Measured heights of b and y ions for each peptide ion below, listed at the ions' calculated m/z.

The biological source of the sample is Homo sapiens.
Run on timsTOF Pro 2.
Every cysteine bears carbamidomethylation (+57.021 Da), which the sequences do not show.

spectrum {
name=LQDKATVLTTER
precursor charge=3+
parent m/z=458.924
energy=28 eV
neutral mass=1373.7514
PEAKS
304.1616	117 y2
357.1768	351 b3
405.2092	532 y3
445.7507	585 y8++
485.2718	394 b4
506.2569	511 y4
556.3090	234 b5
567.3117	362 y10++
619.3409	1000 y5
631.3409	436 y11++
657.3566	787 b6
718.4094	117 y6
756.4250	255 b7
819.4570	575 y7
890.4942	500 y8
}

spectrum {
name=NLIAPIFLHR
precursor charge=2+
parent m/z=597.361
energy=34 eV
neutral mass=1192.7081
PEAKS
228.1343	347 b2
312.1779	203 y2
341.2183	102 b3
412.2554	85 b4
572.3303	746 y4
685.4144	288 y5
782.4672	1000 y6
853.5043	398 y7
966.5883	576 y8
}

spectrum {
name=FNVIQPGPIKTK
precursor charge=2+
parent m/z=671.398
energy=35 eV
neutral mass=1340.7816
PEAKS
262.1186	423 b2
361.1870	703 b3
376.2554	577 y3
474.2711	387 b4
586.3923	387 y5
602.3297	90 b5
643.4138	207 y6
740.4665	1000 y7
868.5251	99 y8
981.6091	180 y9
1080.6776	721 y10
}

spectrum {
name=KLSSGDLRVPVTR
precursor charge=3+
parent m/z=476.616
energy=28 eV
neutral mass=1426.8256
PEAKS
351.1951	267 b7++
416.2504	261 b4
420.7743	284 y7++
472.2878	142 y4
478.2878	392 y8++
527.3062	295 b10++
571.3562	153 y5
588.2988	131 b6
593.8306	1000 y11++
650.3726	534 y12++
}

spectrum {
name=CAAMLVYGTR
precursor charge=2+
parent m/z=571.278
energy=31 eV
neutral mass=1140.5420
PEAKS
232.0750	398 b2
303.1122	796 b3
434.1526	388 b4
496.2514	521 y4
547.2367	122 b5
595.3198	490 y5
646.3051	112 b6
708.4039	1000 y6
839.4444	235 y7
910.4815	643 y8
}

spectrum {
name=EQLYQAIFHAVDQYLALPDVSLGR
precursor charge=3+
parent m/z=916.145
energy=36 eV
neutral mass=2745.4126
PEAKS
372.2060	361 y7++
428.7480	464 y8++
531.3250	124 y5
534.2559	206 b4
602.3402	433 y11++
646.3519	258 y6
708.3513	577 b12++
733.3516	103 b6
743.4046	948 y7
772.3806	1000 b13++
846.4356	103 b7
853.9123	536 b14++
856.4887	732 y8
910.4543	113 b15++
927.5258	340 y9
945.9729	670 b16++
1002.5149	134 b17++
1040.6099	247 y10
1043.0601	113 y19++
1107.0894	289 y20++
1130.5629	206 b9
1188.6210	258 y21++
1203.6732	113 y11
1245.1630	217 y22++
1300.6685	227 b11
1331.7318	103 y12
1446.7587	103 y13
1543.7540	103 b13
}

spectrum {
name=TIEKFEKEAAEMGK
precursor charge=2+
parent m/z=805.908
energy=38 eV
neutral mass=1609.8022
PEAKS
335.1747	603 y3
344.1816	175 b3
464.2173	428 y4
535.2545	476 y5
606.2916	810 y6
619.3450	175 b5
735.3342	698 y7
748.3876	1000 b6
863.4291	413 y8
876.4825	175 b7
992.4717	762 y9
1005.5251	508 b8
1076.5623	746 b9
1139.5402	159 y10
1267.6351	952 y11
1276.6420	175 b11
1396.6777	762 y12
1407.6825	333 b12
}

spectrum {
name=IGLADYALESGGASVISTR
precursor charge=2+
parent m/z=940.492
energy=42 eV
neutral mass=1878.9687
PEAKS
284.1969	294 b3
363.1987	691 y3
470.2609	191 b5
476.2827	427 y4
575.3511	382 y5
633.3243	323 b6
662.3832	338 y6
704.3614	500 b7
733.4203	147 y7
790.4418	412 y8
817.4454	147 b8
847.4632	721 y9
934.4952	1000 y10
946.4880	147 b9
1033.5200	338 b10
1063.5378	765 y11
1090.5415	162 b11
1176.6219	353 y12
1218.6001	309 b13
1247.6591	353 y13
1410.7223	162 y14
1525.7493	323 y15
1596.7864	221 y16
}

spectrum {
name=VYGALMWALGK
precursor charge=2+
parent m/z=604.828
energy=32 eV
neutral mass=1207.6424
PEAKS
317.2183	628 y3
320.1605	386 b3
388.2554	1000 y4
504.2816	357 b5
574.3348	671 y5
705.3752	143 y6
818.4593	543 y7
946.5179	900 y9
1109.5812	171 y10
}

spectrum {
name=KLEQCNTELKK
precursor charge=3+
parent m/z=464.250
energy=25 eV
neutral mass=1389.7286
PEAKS
275.2078	824 y2
371.2289	745 b3
388.2918	1000 y3
510.7608	196 y8++
517.3344	294 y4
618.3821	726 y5
622.8188	451 b10++
659.3181	196 b5
732.4250	745 y6
773.3610	863 b6
1003.4513	490 b8
1116.5354	196 b9
}

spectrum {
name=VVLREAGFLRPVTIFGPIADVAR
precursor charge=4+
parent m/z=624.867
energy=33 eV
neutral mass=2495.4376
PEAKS
345.2245	615 y3
371.2163	885 y7++
460.2514	577 y4
531.2885	910 y5
571.3456	603 b10++
644.3726	667 y6
669.4062	564 b12++
719.9301	487 b13++
725.4305	526 b7
741.4254	1000 y7
776.4721	705 b14++
798.4468	718 y8
878.5170	885 b16++
985.5829	603 b9
1076.6176	641 b20++
}

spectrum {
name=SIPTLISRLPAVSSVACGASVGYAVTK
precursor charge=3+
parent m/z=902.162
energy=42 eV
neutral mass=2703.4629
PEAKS
347.2289	628 y3
399.2238	308 b4
418.2660	564 y4
448.2478	346 y9++
512.3079	269 b5
556.7739	282 y11++
575.3531	885 b11++
581.3293	128 y5
592.2924	141 y12++
624.8873	692 b12++
625.3920	564 b6
638.3508	782 y6
641.8267	692 y13++
668.4034	897 b13++
737.4192	282 y7
796.9722	308 b16++
824.4512	782 y8
868.5251	269 b8
895.4883	474 y9
905.4982	128 b18++
952.5098	641 y10
981.6091	1000 b9
1040.5464	359 y21++
1062.5778	282 b22++
1097.0885	128 y22++
1112.5405	167 y11
1149.6990	141 b11
1153.6305	321 y23++
1183.5776	577 y12
1204.1543	141 y24++
1248.7675	718 b12
1252.6807	539 y25++
1282.6460	282 y13
1335.7994	128 b13
1422.8315	256 b14
1456.7101	141 y15
1521.8999	603 b15
1592.9370	487 b16
}

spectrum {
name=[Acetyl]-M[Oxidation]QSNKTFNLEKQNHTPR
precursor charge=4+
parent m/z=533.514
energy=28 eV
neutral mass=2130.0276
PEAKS
190.0532	1000 b1
272.1717	988 y2
318.1118	469 b2
373.2194	951 y3
376.6935	629 y6++
440.7410	494 y7++
448.2025	123 b7++
505.2623	901 y8++
510.2783	815 y4
561.8044	815 y9++
618.8258	629 y10++
624.3212	629 y5
692.3600	988 y11++
742.8839	284 y12++
748.3294	691 b6
752.3798	704 y6
806.9313	654 y13++
863.9528	481 y14++
880.4748	420 y7
895.3978	543 b7
1009.5174	691 y8
}